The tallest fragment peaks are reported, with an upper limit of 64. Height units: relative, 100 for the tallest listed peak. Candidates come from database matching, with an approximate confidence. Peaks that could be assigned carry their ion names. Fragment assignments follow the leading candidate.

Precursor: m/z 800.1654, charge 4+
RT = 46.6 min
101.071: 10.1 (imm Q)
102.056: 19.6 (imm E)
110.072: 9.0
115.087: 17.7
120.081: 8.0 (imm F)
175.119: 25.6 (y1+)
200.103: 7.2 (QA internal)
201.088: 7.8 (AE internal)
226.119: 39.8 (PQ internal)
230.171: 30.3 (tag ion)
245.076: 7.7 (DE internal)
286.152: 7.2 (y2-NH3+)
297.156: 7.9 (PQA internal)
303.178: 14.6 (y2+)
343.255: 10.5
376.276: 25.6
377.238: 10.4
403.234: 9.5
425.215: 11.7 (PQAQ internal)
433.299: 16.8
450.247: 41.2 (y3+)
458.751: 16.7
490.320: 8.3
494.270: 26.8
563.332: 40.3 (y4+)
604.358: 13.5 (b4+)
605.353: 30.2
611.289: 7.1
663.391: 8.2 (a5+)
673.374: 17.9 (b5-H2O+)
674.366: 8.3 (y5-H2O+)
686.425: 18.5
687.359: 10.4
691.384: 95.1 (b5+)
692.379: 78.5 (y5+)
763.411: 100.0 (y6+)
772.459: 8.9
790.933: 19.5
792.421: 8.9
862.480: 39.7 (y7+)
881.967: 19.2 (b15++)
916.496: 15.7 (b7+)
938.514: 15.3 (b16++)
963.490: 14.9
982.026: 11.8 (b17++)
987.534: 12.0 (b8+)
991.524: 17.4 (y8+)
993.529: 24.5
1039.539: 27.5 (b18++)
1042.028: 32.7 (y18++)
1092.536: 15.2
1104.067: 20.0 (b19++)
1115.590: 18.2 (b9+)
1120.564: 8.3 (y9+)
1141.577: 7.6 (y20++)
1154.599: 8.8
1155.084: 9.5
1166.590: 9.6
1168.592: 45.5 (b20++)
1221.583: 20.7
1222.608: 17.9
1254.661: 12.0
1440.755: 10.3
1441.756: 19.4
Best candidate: (tmt)-SLSSSPQAQPPRPAELSDEEVAELFQR
Conf.: 0.99
PTMs: a TMT 6/10/11-plex tag on the N-terminus
Monoisotopic mass: 3196.6203 Da
Share of listed intensity explained: 68%
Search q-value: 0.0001
Species: Rattus norvegicus
Neutral mass: 3196.632 Da
Residues whose order the peaks leave open: S1-S4, P6-Q7, P10-E15

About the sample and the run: Source species: Rattus norvegicus. Sample conditions: material: adenohypophysis; multiplexed conditions: negative control and GnRH (gonadorelin) treated. Proteins were subjected to digestion with trypsin. Which instrument and fragmentation? Q Exactive HF and HCD.